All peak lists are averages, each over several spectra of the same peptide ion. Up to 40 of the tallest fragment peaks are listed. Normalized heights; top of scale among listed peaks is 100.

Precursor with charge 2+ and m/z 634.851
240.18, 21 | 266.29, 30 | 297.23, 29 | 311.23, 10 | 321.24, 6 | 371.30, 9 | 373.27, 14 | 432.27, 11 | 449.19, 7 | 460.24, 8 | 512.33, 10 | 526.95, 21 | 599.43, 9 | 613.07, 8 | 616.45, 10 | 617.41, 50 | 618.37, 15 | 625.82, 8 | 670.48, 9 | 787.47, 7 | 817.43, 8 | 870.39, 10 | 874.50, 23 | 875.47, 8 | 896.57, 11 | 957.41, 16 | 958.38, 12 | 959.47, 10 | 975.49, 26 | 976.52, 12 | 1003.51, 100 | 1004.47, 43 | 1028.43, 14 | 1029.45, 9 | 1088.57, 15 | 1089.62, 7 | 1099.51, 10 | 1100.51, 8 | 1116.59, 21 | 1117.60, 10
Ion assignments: y2 +L(+6.02)K (266.29), y5 +FGE (599.43), y8 +PVT (896.57), y8++ (449.19), y9++ +R (526.95), b3 +TDR (373.27), b6 +PVT (670.48), b7 +F (817.43), b8 +G (874.50), b9 +E (1003.51), a9 (975.49), precursor-H2O++ (625.82), b8 isotope (875.47), b9 isotope (1004.47)
Peptide candidates:
  TDRPVTFGEL(+6.02)K (99%)
Modified residues: a heavy SILAC label on L10
Elemental formula: C50[13C]6H91N15O18
Monoisotopic mass: 1267.6868 Da
Protein match: Cyclic di-GMP-binding protein (bcsB, P37652)
Location: 366-376

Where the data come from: The sample was taken from Escherichia coli. Precursor fragmentation: HCD. Low-resolution MS/MS; allow 0.5 m/z on fragment masses.